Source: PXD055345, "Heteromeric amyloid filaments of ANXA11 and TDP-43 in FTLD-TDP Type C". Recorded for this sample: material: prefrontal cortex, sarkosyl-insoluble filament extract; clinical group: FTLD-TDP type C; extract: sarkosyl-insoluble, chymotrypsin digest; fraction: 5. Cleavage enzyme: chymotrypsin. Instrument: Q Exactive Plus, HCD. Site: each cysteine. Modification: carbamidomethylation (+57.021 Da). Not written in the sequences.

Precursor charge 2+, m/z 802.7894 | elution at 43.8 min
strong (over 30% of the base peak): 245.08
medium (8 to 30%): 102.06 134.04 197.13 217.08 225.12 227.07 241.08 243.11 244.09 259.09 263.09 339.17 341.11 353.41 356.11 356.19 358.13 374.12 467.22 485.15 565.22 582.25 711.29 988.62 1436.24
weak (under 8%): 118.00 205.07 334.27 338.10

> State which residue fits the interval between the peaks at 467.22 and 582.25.
A difference of 115.03 is observed; it matches aspartate (D), residue mass 115.03.

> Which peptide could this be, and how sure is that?
(-17.03)-QINQDEEEEEDED
Assignment confidence: 99%

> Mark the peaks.
y1 (134.04), y2 (263.09), b2 (225.12), b3 (339.17), b4 (467.22), b5 (582.25), b6 (711.29), y2-H2O (245.08), b5-NH3 (565.22), a2 (197.13), EE-H2O internal (241.08), NQ internal (243.11), QD internal (244.09), EE internal (259.09), DEE-H2O internal (356.11), INQ internal (356.19), NQD internal (358.13), DEE internal (374.12), imm(E) (102.06)

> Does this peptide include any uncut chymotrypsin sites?
None.

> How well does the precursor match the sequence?
Computed m/z 802.7896, giving -0.2 ppm error.

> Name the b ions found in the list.
b2, b3, b4, b5 and b6.

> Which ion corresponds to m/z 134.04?
The peak at m/z 134.04 is assigned to y1, which represents the last residue (D), charge 1+.